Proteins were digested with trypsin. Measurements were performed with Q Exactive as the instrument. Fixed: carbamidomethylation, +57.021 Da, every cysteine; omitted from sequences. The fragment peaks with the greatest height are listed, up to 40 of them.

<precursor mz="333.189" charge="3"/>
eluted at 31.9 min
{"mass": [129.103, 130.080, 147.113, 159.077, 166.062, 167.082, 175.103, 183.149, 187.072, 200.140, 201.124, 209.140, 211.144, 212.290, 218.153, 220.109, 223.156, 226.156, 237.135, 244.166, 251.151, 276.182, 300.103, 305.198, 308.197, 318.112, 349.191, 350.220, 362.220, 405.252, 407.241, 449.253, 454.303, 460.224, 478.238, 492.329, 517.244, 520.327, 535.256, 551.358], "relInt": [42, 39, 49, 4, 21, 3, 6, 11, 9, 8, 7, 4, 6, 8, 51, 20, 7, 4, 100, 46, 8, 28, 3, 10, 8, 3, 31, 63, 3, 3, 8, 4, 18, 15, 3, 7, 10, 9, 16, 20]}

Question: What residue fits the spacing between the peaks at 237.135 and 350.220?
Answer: For a gap of 113.085, the match is leucine or isoleucine (L/I), with residue mass 113.084.

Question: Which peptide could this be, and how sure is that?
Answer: VHILGEMAK [0.99]

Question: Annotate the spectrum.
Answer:
y1-18: 129.103
y1: 147.113
GE-28 internal: 159.077
GE internal: 187.072
y2-18: 200.140
y2-17: 201.124
a2: 209.140
y2: 218.153
HI-28 internal: 223.156
b2: 237.135
HI internal: 251.151
GEM-18 internal: 300.103
GEM internal: 318.112
y3: 349.191
b3: 350.220
y4-18: 460.224
y4: 478.238
a5: 492.329
y5-18: 517.244
b5: 520.327
y5: 535.256

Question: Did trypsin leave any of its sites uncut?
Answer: None present.

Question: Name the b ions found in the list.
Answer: b2, b3 and b5.

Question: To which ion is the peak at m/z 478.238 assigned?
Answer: m/z 478.238 is labelled y4, which refers to the last 4 residues (EMAK), charge 1+.

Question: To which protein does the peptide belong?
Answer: Polyribonucleotide nucleotidyltransferase (pnp, Q57A96), residues 533 to 541.